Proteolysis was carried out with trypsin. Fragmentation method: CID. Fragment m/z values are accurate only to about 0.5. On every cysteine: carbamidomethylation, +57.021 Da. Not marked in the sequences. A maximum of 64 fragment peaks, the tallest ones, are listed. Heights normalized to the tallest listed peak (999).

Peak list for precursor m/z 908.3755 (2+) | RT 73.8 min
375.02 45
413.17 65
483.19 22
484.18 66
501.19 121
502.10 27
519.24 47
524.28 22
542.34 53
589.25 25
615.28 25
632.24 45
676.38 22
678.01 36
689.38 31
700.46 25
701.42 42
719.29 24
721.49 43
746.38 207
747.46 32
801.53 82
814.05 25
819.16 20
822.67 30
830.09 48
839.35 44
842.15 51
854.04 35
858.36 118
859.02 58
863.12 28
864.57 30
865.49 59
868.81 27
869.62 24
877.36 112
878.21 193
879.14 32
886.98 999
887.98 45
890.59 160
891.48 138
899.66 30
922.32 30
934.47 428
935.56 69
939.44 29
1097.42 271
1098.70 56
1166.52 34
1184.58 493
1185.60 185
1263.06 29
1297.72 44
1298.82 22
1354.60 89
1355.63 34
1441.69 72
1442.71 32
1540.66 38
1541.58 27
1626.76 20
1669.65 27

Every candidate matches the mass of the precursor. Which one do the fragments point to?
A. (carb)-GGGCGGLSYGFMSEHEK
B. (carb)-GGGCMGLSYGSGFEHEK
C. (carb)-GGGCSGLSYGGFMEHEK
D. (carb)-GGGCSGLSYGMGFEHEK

Selected: D, (carb)-GGGCSGLSYGMGFEHEK. Matched b and y fragment ions: 12 for A, 14 for B, 21 for C and 23 for D.

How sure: good
Assignments:
- 375.02: b4
- 413.17: y3
- 501.19: b6-H2O
- 502.10: b6-H2O M+1
- 519.24: b6
- 524.28: y4-H2O
- 542.34: y4
- 615.28: b7-NH3
- 632.24: b7
- 678.01: y12 2+
- 689.38: y5
- 701.42: b8-H2O
- 719.29: b8
- 721.49: y13 2+
- 746.38: y6
- 747.46: y6 M+1
- 801.53: y14 2+
- 858.36: y16 2+
- 877.36: y7
- 934.47: y8
- 935.56: y8 M+1
- 939.44: b10
- 1097.42: y9
- 1166.52: y10-H2O
- 1184.58: y10
- 1185.60: y10 M+1
- 1297.72: y11
- 1298.82: y11 M+1
- 1354.60: y12
- 1355.63: y12 M+1
- 1441.69: y13
- 1442.71: y13 M+1
- 1540.66: b15
- 1541.58: b15 M+1
- 1669.65: b16